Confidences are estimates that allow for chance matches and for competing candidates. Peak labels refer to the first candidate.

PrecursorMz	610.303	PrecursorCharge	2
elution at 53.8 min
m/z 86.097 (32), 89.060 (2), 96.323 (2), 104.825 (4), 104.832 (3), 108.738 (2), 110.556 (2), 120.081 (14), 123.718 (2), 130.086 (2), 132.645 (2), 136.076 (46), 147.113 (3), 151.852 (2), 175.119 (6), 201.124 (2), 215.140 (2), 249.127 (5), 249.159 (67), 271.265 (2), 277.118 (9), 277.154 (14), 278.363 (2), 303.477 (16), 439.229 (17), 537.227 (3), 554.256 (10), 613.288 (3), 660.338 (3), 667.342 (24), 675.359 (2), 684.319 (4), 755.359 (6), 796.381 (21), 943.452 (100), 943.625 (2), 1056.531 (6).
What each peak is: 175.119 -> y1; 439.229 -> y3; 554.256 -> y4; 667.342 -> y5; 796.381 -> y6; 943.452 -> y7; 1056.531 -> y8; 277.154 -> b2; 537.227 -> y4-NH3; 249.159 -> a2; 277.118 -> internal FE; 86.097 -> imm(L/I); 120.081 -> imm(F); 136.076 -> imm(Y)
Top candidate: YIFELDTYR (firm)
Elemental formula: C58H82N12O17; Intensity explained: 83%; Source protein: Flavin-containing monooxygenase (Fmo2, Q95V23); Observed mass: 1218.591 Da; Order not shown by the fragments: T7-Y8

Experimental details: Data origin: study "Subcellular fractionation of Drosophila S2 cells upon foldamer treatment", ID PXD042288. The biological source of the sample is Drosophila melanogaster. The sample: material: cultured cells; medium: Schneider's Drosophila medium; time: 48 h. Proteins were cut into peptides with trypsin. Spectra were acquired by HCD fragmentation; the instrument was Q Exactive HF.